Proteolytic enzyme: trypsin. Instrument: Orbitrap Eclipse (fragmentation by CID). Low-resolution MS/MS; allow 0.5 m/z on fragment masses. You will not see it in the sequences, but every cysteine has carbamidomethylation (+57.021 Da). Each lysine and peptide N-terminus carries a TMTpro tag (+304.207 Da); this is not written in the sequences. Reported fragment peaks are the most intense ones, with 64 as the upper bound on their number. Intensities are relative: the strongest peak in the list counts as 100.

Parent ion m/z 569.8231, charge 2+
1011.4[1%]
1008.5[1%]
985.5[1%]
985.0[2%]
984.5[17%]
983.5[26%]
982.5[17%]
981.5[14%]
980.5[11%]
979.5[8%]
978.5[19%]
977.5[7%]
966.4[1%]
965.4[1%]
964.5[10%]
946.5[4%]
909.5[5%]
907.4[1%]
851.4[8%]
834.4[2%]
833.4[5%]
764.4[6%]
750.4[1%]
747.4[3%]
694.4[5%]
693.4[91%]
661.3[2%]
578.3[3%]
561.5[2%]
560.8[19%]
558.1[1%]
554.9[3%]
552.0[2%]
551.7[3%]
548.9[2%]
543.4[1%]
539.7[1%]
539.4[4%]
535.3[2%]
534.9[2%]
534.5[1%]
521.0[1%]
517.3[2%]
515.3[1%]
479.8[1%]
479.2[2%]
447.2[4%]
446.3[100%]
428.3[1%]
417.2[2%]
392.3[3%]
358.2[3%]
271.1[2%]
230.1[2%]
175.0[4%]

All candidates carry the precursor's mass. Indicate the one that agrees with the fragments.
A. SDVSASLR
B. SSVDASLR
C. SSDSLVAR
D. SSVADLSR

B
Tally of matched b and y ions: 8 for A, 11 for B, 6 for C and 8 for D.

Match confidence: 99%
Matched peaks: 175.0 (y1), 358.2 (y3-NH3), 392.3 (b1), 446.3 (y4), 447.2 (y4 13C), 560.8 (parent-H2O²⁺), 578.3 (b3), 693.4 (b4), 694.4 (b4 13C), 747.4 (y7), 764.4 (b5), 833.4 (b6-H2O), 834.4 (b6-H2O 13C), 851.4 (b6), 946.5 (b7-H2O), 964.5 (b7), 965.4 (b7 13C)